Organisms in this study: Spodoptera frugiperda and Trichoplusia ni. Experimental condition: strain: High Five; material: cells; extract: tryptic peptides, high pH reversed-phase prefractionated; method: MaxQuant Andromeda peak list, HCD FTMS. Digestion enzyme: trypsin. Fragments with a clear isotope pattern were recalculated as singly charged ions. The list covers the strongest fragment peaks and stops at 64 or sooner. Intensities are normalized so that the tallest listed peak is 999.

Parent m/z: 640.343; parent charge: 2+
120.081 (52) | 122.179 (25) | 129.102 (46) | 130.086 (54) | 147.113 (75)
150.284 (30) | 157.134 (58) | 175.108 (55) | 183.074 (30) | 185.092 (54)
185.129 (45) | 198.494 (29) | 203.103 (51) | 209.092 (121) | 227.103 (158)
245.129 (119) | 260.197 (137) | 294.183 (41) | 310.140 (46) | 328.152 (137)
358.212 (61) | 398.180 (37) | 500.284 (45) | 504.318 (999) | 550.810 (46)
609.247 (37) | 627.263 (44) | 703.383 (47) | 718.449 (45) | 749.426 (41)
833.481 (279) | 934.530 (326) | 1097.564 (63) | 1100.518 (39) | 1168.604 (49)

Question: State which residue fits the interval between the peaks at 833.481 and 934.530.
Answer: The observed gap, 101.049, agrees with the residue mass of threonine (T), 101.048.

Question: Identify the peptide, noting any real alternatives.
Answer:
- [Acetyl]-TTTTDTIPFIK - 0.99

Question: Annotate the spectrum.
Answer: 120.081 immonium F, 129.102 y1-H2O, 130.086 y1-NH3, 147.113 y1, 175.108 internal TT-CO, 185.092 internal TT-H2O, 203.103 internal TT, 227.103 b2-H2O, 245.129 internal PF, 260.197 y2, 328.152 b3-H2O, 358.212 internal IPF, 504.318 y4, 718.449 y6, 833.481 y7, 934.530 y8